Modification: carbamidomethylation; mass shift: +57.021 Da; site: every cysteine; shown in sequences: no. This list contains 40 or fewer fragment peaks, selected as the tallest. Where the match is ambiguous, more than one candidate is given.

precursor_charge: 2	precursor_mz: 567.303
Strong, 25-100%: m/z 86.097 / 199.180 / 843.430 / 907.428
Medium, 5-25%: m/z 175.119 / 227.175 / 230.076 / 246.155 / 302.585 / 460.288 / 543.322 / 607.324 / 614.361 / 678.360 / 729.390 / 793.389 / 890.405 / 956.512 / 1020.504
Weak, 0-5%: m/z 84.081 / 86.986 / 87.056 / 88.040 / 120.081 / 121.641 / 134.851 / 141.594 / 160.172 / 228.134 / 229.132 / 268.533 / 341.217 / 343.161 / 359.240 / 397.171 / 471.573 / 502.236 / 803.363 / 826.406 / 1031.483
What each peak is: y1 (175.119) | y2 (246.155) | y3 (359.240) | y4 (460.288) | y5 (607.324) | y6 (678.360) | y7 (793.389) | y8 (907.428) | y9 (1020.504) | b2 (227.175) | b3 (341.217) | y2-NH3 (229.132) | y5-CH4SO (543.322) | y6-CH4SO (614.361) | y7-CH4SO (729.390) | y8-CH4SO (843.430) | y8-NH3 (890.405) | y9-CH4SO (956.512) | a2 (199.180) | LN internal (228.134) | ND internal (230.076) | LND internal (343.161) | L/I immonium (86.097) | N immonium (87.056) | D immonium (88.040)
Hits: {"LLNDAM[Oxidation]TLAR": "99%"}
Modified residues: oxidation on M6 | Elemental formula: C47H84N14O16S | Calculated monoisotopic mass: 1132.5910 Da | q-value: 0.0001 | Taxon: Aspergillus brasiliensis | Precursor neutral mass: 1132.591 Da

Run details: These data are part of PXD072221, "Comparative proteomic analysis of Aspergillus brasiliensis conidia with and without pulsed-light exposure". The sample was sourced from Aspergillus brasiliensis CBS 101740. Recorded for this sample: strain: CBS 101740; material: conidia; treatment: untreated control; dose: 0 J/cm2. The enzyme used for digestion was trypsin. MS/MS acquired on Q Exactive HF.